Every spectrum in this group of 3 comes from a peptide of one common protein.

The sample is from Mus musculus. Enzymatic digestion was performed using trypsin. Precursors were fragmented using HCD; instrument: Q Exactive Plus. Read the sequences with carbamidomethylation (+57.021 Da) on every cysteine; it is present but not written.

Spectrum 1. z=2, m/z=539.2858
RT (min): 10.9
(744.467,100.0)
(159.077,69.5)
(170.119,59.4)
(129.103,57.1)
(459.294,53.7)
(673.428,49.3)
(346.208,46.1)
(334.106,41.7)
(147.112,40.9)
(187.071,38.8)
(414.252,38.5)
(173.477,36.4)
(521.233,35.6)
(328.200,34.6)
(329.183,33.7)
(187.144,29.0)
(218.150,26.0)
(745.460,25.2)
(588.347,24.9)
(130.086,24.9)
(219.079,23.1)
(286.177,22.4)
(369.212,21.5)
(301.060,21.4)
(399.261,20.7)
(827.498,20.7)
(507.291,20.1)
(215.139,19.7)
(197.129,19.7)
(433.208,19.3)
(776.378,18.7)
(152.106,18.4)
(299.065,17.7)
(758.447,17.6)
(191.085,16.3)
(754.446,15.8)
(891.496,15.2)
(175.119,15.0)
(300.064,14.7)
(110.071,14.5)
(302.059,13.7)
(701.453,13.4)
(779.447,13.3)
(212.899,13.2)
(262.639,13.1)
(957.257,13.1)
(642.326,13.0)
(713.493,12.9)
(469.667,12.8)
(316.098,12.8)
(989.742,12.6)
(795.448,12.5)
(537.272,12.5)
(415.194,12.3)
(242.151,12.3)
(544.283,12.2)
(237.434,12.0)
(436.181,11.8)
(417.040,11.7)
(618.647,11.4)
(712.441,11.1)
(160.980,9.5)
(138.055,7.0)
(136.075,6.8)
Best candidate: DAM(ox)AK(hib)IQAK - 90%
Explained peaks:
(744.467,100.0) <y6>
(159.077,69.5) <a2>
(170.119,59.4) <unassigned>
(129.103,57.1) <y1-H2O>
(459.294,53.7) <y4>
(673.428,49.3) <y5>
(346.208,46.1) <y3>
(334.106,41.7) <b3>
(147.112,40.9) <y1>
(187.071,38.8) <b2>
(414.252,38.5) <unassigned>
(173.477,36.4) <unassigned>
(521.233,35.6) <unassigned>
(328.200,34.6) <y3-H2O>
(329.183,33.7) <y3-NH3>
(187.144,29.0) <unassigned>
(218.150,26.0) <y2>
(745.460,25.2) <unassigned>
(588.347,24.9) <unassigned>
(130.086,24.9) <y1-NH3>
(219.079,23.1) <unassigned>
(286.177,22.4) <unassigned>
(369.212,21.5) <unassigned>
(301.060,21.4) <unassigned>
(399.261,20.7) <int AK(hib)I>
(827.498,20.7) <y7-CH4SO>
(507.291,20.1) <unassigned>
(215.139,19.7) <unassigned>
(197.129,19.7) <unassigned>
(433.208,19.3) <int M(ox)AK(hib)>
(776.378,18.7) <unassigned>
(152.106,18.4) <unassigned>
(299.065,17.7) <unassigned>
(758.447,17.6) <unassigned>
(191.085,16.3) <unassigned>
(754.446,15.8) <unassigned>
(891.496,15.2) <y7>
(175.119,15.0) <unassigned>
(300.064,14.7) <unassigned>
(110.071,14.5) <unassigned>
(302.059,13.7) <unassigned>
(701.453,13.4) <unassigned>
(779.447,13.3) <unassigned>
(212.899,13.2) <unassigned>
(262.639,13.1) <unassigned>
(957.257,13.1) <unassigned>
(642.326,13.0) <unassigned>
(713.493,12.9) <unassigned>
(469.667,12.8) <unassigned>
(316.098,12.8) <b3-H2O>
(989.742,12.6) <unassigned>
(795.448,12.5) <unassigned>
(537.272,12.5) <unassigned>
(415.194,12.3) <unassigned>
(242.151,12.3) <unassigned>
(544.283,12.2) <unassigned>
(237.434,12.0) <unassigned>
(436.181,11.8) <unassigned>
(417.040,11.7) <unassigned>
(618.647,11.4) <unassigned>
(712.441,11.1) <unassigned>
(160.980,9.5) <unassigned>
(138.055,7.0) <unassigned>
(136.075,6.8) <unassigned>

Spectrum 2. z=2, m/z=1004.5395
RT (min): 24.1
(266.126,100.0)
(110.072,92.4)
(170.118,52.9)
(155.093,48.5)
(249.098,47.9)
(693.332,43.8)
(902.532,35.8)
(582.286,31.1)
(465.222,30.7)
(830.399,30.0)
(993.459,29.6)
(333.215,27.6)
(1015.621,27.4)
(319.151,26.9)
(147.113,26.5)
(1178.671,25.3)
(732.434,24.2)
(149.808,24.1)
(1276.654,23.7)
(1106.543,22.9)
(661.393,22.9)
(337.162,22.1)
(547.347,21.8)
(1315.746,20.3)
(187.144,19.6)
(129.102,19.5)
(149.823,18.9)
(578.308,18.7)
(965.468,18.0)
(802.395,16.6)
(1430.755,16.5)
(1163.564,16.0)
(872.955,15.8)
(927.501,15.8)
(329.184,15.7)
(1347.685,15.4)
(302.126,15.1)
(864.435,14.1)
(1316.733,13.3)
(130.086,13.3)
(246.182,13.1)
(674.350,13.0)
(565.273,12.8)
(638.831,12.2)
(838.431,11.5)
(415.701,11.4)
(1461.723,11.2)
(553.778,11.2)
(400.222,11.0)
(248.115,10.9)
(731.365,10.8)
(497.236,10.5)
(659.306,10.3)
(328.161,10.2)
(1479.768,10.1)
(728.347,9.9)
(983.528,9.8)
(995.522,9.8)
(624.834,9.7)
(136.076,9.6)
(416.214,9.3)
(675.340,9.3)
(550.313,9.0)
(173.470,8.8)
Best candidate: HQAQIDHYLGLANK(hib)SVK - 90%
Explained peaks:
(266.126,100.0) <b2>
(110.072,92.4) <imm(H)>
(170.118,52.9) <unassigned>
(155.093,48.5) <unassigned>
(249.098,47.9) <b2-NH3>
(693.332,43.8) <b6>
(902.532,35.8) <y8>
(582.286,31.1) <b10 2+>
(465.222,30.7) <b4>
(830.399,30.0) <b7>
(993.459,29.6) <b8>
(333.215,27.6) <y3>
(1015.621,27.4) <y9>
(319.151,26.9) <b3-H2O>
(147.113,26.5) <y1>
(1178.671,25.3) <y10>
(732.434,24.2) <y6>
(149.808,24.1) <unassigned>
(1276.654,23.7) <b11>
(1106.543,22.9) <b9>
(661.393,22.9) <y5>
(337.162,22.1) <b3>
(547.347,21.8) <y4>
(1315.746,20.3) <y11>
(187.144,19.6) <unassigned>
(129.102,19.5) <y1-H2O>
(149.823,18.9) <unassigned>
(578.308,18.7) <b5>
(965.468,18.0) <a8>
(802.395,16.6) <a7>
(1430.755,16.5) <y12>
(1163.564,16.0) <b10>
(872.955,15.8) <b15-H2O 2+>
(927.501,15.8) <y16-NH3 2+>
(329.184,15.7) <int NK(hib)>
(1347.685,15.4) <b12>
(302.126,15.1) <unassigned>
(864.435,14.1) <unassigned>
(1316.733,13.3) <unassigned>
(130.086,13.3) <y1-NH3>
(246.182,13.1) <y2>
(674.350,13.0) <b12 2+>
(565.273,12.8) <unassigned>
(638.831,12.2) <b11 2+>
(838.431,11.5) <b14 2+>
(415.701,11.4) <unassigned>
(1461.723,11.2) <b13>
(553.778,11.2) <b9 2+>
(400.222,11.0) <int ANK(hib)>
(248.115,10.9) <b2-H2O>
(731.365,10.8) <b13 2+>
(497.236,10.5) <b8 2+>
(659.306,10.3) <unassigned>
(328.161,10.2) <int QAQ>
(1479.768,10.1) <unassigned>
(728.347,9.9) <unassigned>
(983.528,9.8) <unassigned>
(995.522,9.8) <precursor-H2O 2+>
(624.834,9.7) <unassigned>
(136.076,9.6) <imm(Y)>
(416.214,9.3) <int NK(hib)S>
(675.340,9.3) <unassigned>
(550.313,9.0) <a5>
(173.470,8.8) <unassigned>

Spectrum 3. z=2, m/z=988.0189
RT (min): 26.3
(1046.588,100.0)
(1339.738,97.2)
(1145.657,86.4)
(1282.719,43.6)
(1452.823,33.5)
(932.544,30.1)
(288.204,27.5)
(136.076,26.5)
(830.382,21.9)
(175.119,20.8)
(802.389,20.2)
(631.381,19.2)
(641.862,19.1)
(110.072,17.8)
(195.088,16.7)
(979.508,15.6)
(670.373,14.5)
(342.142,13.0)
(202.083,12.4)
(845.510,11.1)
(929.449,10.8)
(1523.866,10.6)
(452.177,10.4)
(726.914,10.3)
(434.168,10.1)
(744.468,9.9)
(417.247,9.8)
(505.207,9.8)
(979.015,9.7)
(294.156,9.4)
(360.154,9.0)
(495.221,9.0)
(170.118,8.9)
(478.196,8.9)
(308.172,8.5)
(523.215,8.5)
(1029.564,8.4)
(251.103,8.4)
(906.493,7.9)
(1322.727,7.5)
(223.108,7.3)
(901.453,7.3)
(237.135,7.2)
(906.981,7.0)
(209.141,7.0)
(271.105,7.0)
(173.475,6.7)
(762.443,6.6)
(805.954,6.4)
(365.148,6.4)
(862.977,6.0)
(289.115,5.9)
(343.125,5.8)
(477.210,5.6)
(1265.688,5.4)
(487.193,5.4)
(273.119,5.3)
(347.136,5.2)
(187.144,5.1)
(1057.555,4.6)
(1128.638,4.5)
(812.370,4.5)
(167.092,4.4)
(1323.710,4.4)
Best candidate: YSNSALGHVNSTIK(hib)ELR - 90%
Explained peaks:
(1046.588,100.0) <y8>
(1339.738,97.2) <y11>
(1145.657,86.4) <y9>
(1282.719,43.6) <y10>
(1452.823,33.5) <y12>
(932.544,30.1) <y7>
(288.204,27.5) <y2>
(136.076,26.5) <imm(Y)>
(830.382,21.9) <b8>
(175.119,20.8) <y1>
(802.389,20.2) <a8>
(631.381,19.2) <y4>
(641.862,19.1) <y10 2+>
(110.072,17.8) <imm(H)>
(195.088,16.7) <int GH>
(979.508,15.6) <precursor-NH3 2+>
(670.373,14.5) <y11 2+>
(342.142,13.0) <unassigned>
(202.083,12.4) <int SN>
(845.510,11.1) <y6>
(929.449,10.8) <b9>
(1523.866,10.6) <y13>
(452.177,10.4) <b4>
(726.914,10.3) <y12 2+>
(434.168,10.1) <b4-H2O>
(744.468,9.9) <y5>
(417.247,9.8) <y3>
(505.207,9.8) <b5-H2O>
(979.015,9.7) <precursor-H2O 2+>
(294.156,9.4) <int GHV>
(360.154,9.0) <int SNSA>
(495.221,9.0) <a5>
(170.118,8.9) <unassigned>
(478.196,8.9) <unassigned>
(308.172,8.5) <int LGH>
(523.215,8.5) <b5>
(1029.564,8.4) <y8-NH3>
(251.103,8.4) <b2>
(906.493,7.9) <y16 2+>
(1322.727,7.5) <y11-NH3>
(223.108,7.3) <a2>
(901.453,7.3) <a9>
(237.135,7.2) <int HV>
(906.981,7.0) <unassigned>
(209.141,7.0) <int HV-CO>
(271.105,7.0) <int SNS-H2O>
(173.475,6.7) <unassigned>
(762.443,6.6) <unassigned>
(805.954,6.4) <y14 2+>
(365.148,6.4) <b3>
(862.977,6.0) <y15 2+>
(289.115,5.9) <int SNS>
(343.125,5.8) <unassigned>
(477.210,5.6) <unassigned>
(1265.688,5.4) <y10-NH3>
(487.193,5.4) <unassigned>
(273.119,5.3) <int NSA>
(347.136,5.2) <b3-H2O>
(187.144,5.1) <unassigned>
(1057.555,4.6) <unassigned>
(1128.638,4.5) <y9-NH3>
(812.370,4.5) <b8-H2O>
(167.092,4.4) <int GH-CO>
(1323.710,4.4) <unassigned>

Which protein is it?
Reticulon-4 (Rtn4, Q99P72).

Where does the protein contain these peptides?
YSNSALGHVNSTIKELR (1061-1077), HQAQIDHYLGLANKSVK (1128-1144), DAMAKIQAK (1145-1153).

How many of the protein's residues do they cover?
They cover 4% of the protein, 43 of its 1162 residues.